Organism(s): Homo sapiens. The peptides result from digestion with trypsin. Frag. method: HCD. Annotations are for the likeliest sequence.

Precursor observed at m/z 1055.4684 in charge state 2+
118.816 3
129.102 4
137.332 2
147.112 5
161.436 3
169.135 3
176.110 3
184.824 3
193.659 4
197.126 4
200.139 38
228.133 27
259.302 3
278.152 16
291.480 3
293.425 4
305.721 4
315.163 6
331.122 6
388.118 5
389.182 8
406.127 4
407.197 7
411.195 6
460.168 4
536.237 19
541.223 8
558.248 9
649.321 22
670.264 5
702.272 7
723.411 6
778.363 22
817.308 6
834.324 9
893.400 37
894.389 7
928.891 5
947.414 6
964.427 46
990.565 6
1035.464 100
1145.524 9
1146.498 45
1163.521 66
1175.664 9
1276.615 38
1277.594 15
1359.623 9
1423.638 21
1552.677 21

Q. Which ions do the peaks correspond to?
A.
* 129.10 = y1-18
* 147.11 = y1
* 200.14 = a2
* 228.13 = b2
* 278.15 = y2
* 315.16 = b3
* 331.12 = SNE internal
* 388.12 = EEM[Oxidation]-18 internal
* 389.18 = y3-18
* 406.13 = EEM[Oxidation] internal
* 407.20 = y3
* 411.20 = b4-18
* 460.17 = SNEE internal
* 536.24 = y4
* 541.22 = b5-17
* 558.25 = b5
* 649.32 = y5
* 670.26 = b6-17
* 778.36 = y6
* 817.31 = b7-17
* 834.32 = b7
* 893.40 = y7
* 947.41 = b8
* 964.43 = y8
* 1035.46 = y9
* 1145.52 = y10-18
* 1146.50 = b10
* 1163.52 = y10
* 1276.62 = y11
* 1423.64 = y12
* 1552.68 = y13

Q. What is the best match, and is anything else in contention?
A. NLSNEEM[Oxidation]IQAADELEEMK - 0.99

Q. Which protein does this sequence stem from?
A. Transcription elongation factor A protein-like 1 (TCEAL1, Q15170), residues 121 to 138.

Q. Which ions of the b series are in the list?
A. b2, b3, b5, b7, b8 and b10.

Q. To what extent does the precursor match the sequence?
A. The m/z should be 1055.4694 in theory, so the error is -0.9 ppm.

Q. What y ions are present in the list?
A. y1, y2, y3, y4, y5, y6, y7, y8, y9, y10, y11, y12 and y13.